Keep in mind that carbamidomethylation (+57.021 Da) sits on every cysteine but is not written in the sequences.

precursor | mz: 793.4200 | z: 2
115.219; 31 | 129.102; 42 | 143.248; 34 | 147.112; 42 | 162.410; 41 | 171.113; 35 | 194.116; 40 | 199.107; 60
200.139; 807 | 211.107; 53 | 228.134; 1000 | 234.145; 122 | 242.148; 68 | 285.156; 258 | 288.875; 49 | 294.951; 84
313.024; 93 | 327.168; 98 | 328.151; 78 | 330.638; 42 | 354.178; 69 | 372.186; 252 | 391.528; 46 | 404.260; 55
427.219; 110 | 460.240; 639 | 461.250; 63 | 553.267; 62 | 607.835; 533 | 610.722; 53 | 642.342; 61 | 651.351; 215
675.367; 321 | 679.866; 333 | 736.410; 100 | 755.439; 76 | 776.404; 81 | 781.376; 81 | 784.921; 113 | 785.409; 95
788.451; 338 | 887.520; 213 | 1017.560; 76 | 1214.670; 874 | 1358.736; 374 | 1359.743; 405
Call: NLGSPTQ[+0.9840]VISKPESK
Probability correct: 90%
Modifications: deamidation on Q7
Molecular formula: C68H116N18O25
Cleavages seen: 10 of 14
Source protein: TERF1-interacting nuclear factor 2 (TINF2, Q9BSI4)
Protein positions: 292-306
Fragment annotation: 129.102 [y1-H2O]; 147.112 [y1]; 171.113 [internal LG]; 199.107 [internal PT]; 200.139 [a2]; 211.107 [b2-NH3]; 228.134 [b2]; 234.145 [y2]; 285.156 [b3]; 328.151 [internal PTQ[+0.9840]]; 354.178 [b4-H2O]; 372.186 [b4]; 427.219 [internal PTQ[+0.9840]V]; 460.240 [y4]; 553.267 [b6-NH3]; 607.835 [y11 2+]; 642.342 [y12-H2O 2+]; 651.351 [y12 2+]; 675.367 [y6]; 679.866 [y13 2+]; 736.410 [y14 2+]; 781.376 [b8-NH3]; 788.451 [y7]; 887.520 [y8]; 1214.670 [y11]

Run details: Sample from Homo sapiens. Protease for the digest: trypsin. Fragmentation | HCD.